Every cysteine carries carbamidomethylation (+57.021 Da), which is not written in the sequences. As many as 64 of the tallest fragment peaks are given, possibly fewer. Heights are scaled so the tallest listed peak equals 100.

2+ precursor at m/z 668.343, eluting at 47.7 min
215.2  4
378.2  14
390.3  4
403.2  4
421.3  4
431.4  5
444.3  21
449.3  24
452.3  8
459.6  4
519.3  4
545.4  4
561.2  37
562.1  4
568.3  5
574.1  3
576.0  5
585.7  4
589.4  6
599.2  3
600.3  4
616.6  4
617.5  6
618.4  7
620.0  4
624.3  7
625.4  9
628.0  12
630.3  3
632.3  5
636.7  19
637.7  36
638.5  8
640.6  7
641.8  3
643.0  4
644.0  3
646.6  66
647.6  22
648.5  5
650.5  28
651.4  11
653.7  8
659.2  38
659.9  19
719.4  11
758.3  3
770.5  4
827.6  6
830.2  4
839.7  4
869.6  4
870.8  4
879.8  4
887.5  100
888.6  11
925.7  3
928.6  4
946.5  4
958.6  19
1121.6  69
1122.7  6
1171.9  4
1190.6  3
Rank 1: TIYAPATVEDQK [firm]
Chemical formula: C59H94N14O21; Calculated monoisotopic mass: 1334.6718 Da; Explained intensity: 51%; Cleavages seen: 7 of 11; Protein match: Cyclic-di-AMP phosphodiesterase PgpH (pgpH, P46344); Observed mass: 1334.671 Da; Order not shown by the fragments: T1-I2, P5-A6, D10-K12
What each peak is: [(390.3, "y3"), (519.3, "y4"), (618.4, "y5"), (719.4, "y6"), (887.5, "y8"), (444.3, "y8++"), (958.6, "y9"), (1121.6, "y10"), (561.2, "y10++"), (215.2, "b2"), (378.2, "b3"), (449.3, "b4"), (946.5, "b9"), (869.6, "y8-H2O"), (431.4, "b4-H2O"), (928.6, "b9-H2O"), (421.3, "a4"), (589.4, "a6"), (659.2, "parent-H2O++"), (888.6, "y8 13C"), (1122.7, "y10 13C")]

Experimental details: The sample analysed here came from Bacillus subtilis subsp. subtilis str. 168. The sample: strain: 168 trp+; material: cells; extract: Lys-C digest; method: LTQ Orbitrap Elite, CID. Tandem mass spectra were obtained by CID. The fragment scans are low resolution (about ±0.5 m/z).